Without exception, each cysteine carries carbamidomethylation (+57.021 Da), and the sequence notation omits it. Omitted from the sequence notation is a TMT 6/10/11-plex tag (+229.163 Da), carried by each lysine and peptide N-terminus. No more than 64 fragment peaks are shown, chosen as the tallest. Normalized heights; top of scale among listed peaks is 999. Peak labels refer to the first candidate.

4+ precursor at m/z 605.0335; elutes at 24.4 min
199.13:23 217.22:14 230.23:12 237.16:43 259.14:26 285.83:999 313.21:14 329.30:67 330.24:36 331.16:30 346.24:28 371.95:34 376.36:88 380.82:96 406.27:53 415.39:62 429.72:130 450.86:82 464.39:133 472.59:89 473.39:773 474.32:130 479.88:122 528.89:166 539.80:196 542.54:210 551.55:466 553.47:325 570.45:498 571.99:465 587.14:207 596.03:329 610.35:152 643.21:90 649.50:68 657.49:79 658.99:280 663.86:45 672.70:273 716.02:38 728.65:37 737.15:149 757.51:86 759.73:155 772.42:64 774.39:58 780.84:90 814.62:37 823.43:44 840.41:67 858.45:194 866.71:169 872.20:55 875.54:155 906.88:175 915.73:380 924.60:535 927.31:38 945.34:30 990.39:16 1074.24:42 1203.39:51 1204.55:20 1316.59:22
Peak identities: y1+ +K = 376.36; y2+ +P = 473.39; y2++ = 237.16; y3+ +P = 570.45; y3++ = 285.83; y4+ +S = 657.49; y4++ = 329.30; y5+ +D = 772.42; y6++ +Q = 450.86; y8++ +NS = 551.55; y10++ +EL = 672.70; y11++ +E = 737.15; y12++ +S = 780.84; b5+ = 757.51; b6+ +T = 858.45; b6++ = 429.72; b7+ +S = 945.34; b9+ +EE = 1203.39; b10+ +L = 1316.59; b10++ = 658.99; b11++ +N = 716.02; b12++ +S = 759.73; b13++ +Q = 823.43; b15++ +DS = 924.60; b6-H2O+ = 840.41; b6-H3PO4++ = 380.82; b7-H2O+ = 927.31; b9-H3PO4++ = 553.47; b13-H3PO4++ = 774.39; b13-H2O++ = 814.62; b15-H3PO4++ = 875.54; b15-H2O++ = 915.73; y2+ M+1 = 474.32; b9+ M+1 = 1204.55
Rank 1: SAS[+79.9663]SDTSEELNSQDSPPK, uncertain, 45% / SASS[+79.9663]DTSEELNSQDSPPK, outside chance, 35% / S[+79.9663]ASSDTSEELNSQDSPPK, outside chance, 15%
From protein: Na(+)/H(+) exchange regulatory cofactor NHE-RF1 (NHERF1, O14745)
Organism: Homo sapiens
Observed mass: 2416.105 Da

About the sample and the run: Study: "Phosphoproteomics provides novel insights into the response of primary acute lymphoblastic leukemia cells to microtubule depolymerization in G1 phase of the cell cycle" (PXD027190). The sample is from Homo sapiens. Sample details: strain: ALL-5 primary acute lymphoblastic leukemia cells; material: cells (G1 phase, elutriated); health: acute lymphoblastic leukemia; medium: Iscove's Modified Dulbecco's Medium with supplements; extract: phosphopeptide enriched (TiO2 and Fe-NTA). The digest was prepared with trypsin. Acquisition instrument: Orbitrap Fusion Lumos. Fragment m/z values are accurate only to about 0.5.